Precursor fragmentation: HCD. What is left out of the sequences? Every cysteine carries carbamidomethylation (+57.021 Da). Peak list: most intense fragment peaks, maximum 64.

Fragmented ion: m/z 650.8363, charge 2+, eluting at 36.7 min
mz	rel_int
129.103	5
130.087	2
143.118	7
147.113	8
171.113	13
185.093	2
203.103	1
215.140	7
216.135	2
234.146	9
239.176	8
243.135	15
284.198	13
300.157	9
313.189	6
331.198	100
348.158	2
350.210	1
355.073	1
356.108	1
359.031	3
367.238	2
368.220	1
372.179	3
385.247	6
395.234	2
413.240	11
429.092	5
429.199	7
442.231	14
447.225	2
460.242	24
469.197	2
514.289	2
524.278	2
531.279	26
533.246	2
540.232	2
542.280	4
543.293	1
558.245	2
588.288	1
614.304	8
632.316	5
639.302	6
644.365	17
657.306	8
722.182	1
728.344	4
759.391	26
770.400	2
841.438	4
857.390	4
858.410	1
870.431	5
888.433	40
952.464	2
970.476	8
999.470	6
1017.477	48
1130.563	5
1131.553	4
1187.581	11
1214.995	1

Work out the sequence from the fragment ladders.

The 2+ precursor ion, m/z 650.8363, has neutral mass 1299.658 Da.

The y series goes from the C-terminus, and its starting value is water plus a proton (19.018):
y1 147.113: +128.095 = K
y2 234.146: +87.033 = S
y3 331.198: +97.052 = P
y4 460.242: +129.044 = E
y5 531.279: +71.037 = A
y6 644.365: +113.086 = L/I
y7 759.391: +115.026 = D
y8 888.433: +129.042 = E
y9 1017.477: +129.044 = E
y10 1130.563: +113.086 = L/I
y11 1187.581: +57.018 = G
From the final y ion to the full peptide (MH+): 113.08 = L/I

b series (read from the N-terminus; start 1.007, a proton):
b2 171.113: +170.106 = maybe A + V, or G + L/I; order not shown
b3 284.198: +113.085 = L/I
b4 413.240: +129.042 = E
b5 542.280: +129.040 = E
b6 657.306: +115.026 = D
b7 770.400: +113.094 = L/I
b8 841.438: +71.038 = A
b9 970.476: +129.038 = E
Gap between the last b ion and the whole peptide (MH+, less water): 312.18 = an unassigned stretch

The match is the peptide LGIEEDLAEPSK. Its calculated mass is 1299.656 Da. The mass differences alone cannot distinguish L from I.

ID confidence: almost certain
Peak labels: {"y1": 147.113, "y2": 234.146, "y3": 331.198, "y4": 460.242, "y5": 531.279, "y6": 644.365, "y7": 759.391, "y8": 888.433, "y9": 1017.477, "y10": 1130.563, "y11": 1187.581, "b2": 171.113, "b3": 284.198, "b4": 413.240, "b5": 542.280, "b6": 657.306, "b7": 770.400, "b8": 841.438, "b9": 970.476, "y1-H2O": 129.103, "y1-NH3": 130.087, "y2-H2O": 216.135, "y3-H2O": 313.189, "y4-H2O": 442.231, "y8-H2O": 870.431, "y9-H2O": 999.470, "b4-H2O": 395.234, "b5-H2O": 524.278, "b6-H2O": 639.302, "b9-H2O": 952.464, "a2": 143.118, "a4": 385.247, "a5": 514.289, "PS internal": 185.093, "IE-CO internal": 215.140, "IE internal": 243.135, "GIE internal": 300.157, "IEE internal": 372.179, "GIEE internal": 429.199}